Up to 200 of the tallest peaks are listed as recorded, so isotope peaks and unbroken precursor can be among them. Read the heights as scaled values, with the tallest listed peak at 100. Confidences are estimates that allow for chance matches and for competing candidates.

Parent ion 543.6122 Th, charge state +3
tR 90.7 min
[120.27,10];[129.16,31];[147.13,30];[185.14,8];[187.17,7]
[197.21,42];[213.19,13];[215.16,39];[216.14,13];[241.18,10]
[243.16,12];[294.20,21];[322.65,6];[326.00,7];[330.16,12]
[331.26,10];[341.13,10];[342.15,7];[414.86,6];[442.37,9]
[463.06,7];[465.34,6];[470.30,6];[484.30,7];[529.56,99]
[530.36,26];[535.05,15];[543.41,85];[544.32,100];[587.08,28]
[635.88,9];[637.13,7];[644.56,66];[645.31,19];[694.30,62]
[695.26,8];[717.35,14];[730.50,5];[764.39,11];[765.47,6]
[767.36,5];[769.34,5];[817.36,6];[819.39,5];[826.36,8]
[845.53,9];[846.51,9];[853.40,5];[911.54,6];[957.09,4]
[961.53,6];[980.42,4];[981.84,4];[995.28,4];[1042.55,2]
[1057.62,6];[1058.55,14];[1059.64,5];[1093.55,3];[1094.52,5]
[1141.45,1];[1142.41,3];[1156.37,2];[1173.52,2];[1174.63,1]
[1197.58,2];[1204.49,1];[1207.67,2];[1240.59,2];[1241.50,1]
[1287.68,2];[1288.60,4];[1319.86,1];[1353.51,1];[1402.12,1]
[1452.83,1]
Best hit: EIVDDPDKFYIFK
Match confidence: confident
Formula: C78H113N15O23
Precursor error: +0.9 ppm
Intensity explained: 43%
Bond coverage: 8 of 12
Organism: Danio rerio
Observed mass: 1627.815 Da
Annotated peaks: 120.27 = immonium F, 129.16 = y1-H2O, 147.13 = y1, 215.16 = a2, 243.16 = b2, 294.20 = y2, 463.06 = y11^3, 529.56 = y8^2, 587.08 = y9^2, 644.56 = y10^2, 694.30 = y11^2, 717.35 = y5, 845.53 = y6, 1042.55 = b9-NH3, 1057.62 = y8, 1287.68 = y10

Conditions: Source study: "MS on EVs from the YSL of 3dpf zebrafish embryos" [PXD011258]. This one is from Danio rerio. Conditions of this sample: material: extracellular vesicles. Proteolysis was carried out with trypsin. Instrument used: LTQ Orbitrap. Fragmentation used: HCD. Expect fragment mass errors of up to 0.5 m/z.